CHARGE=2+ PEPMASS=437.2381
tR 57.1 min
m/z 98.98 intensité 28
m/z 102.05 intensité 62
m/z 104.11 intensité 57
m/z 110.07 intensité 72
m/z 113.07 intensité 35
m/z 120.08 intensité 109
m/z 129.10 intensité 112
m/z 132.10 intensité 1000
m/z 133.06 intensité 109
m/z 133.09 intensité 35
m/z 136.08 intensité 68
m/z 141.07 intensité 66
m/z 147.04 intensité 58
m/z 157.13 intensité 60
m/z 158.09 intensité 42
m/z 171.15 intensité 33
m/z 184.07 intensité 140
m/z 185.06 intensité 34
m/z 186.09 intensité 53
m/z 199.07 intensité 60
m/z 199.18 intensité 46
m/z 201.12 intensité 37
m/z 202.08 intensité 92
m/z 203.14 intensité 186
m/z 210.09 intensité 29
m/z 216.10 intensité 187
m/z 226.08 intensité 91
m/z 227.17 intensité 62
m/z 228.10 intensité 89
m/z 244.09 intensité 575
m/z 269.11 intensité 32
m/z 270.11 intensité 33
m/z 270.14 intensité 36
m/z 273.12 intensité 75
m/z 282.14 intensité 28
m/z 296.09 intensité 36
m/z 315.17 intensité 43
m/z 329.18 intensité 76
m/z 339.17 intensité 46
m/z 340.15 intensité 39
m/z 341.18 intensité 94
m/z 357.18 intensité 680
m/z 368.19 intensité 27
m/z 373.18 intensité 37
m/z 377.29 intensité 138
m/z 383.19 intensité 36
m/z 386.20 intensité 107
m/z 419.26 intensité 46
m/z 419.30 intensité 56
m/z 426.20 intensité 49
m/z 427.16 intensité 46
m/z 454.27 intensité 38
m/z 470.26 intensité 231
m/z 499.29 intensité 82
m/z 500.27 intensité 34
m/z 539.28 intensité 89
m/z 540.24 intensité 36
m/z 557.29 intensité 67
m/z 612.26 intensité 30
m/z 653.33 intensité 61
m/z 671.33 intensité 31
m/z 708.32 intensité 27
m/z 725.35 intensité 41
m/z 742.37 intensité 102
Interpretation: NEILSNAL
P(correct): 99%
Alternative assignments: none
PTMs: none
Chemical formula: C37H64N10O14
Error: +1.5 ppm
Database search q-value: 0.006
Species: Homo sapiens
Measured neutral mass: 872.462 Da
Stretches of unproven order: N1-E2
Interpreted peaks: 132.10 y1; 357.18 b3; 244.09 b2; 470.26 b4; 216.10 a2; 203.14 y2; 184.07 int(SN-H2O); 386.20 y4-H2O; 742.37 b7; 202.08 int(SN); 226.08 b2-H2O; 539.28 b5-H2O; 499.29 y5-H2O; 329.18 a3; 273.12 int(SNA); 557.29 b5; 227.17 int(IL); 102.05 immonium E; 653.33 b6-H2O; 186.09 int(NA); 339.17 b3-H2O; 199.18 int(IL-CO); 315.17 int(LSN); 158.09 int(NA-CO); 725.35 b7-NH3; 340.15 b3-NH3; 201.12 int(LS); 500.27 y5-NH3; 671.33 b6

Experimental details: Sample species: Homo sapiens. Conditions of this sample: strain: LP-1; material: cell line MHC class I immunopeptides; extract: 50% acetonitrile C18 elution. No digest: the peptides were measured without adding a protease. MS instrument: Q Exactive | fragmentation: HCD.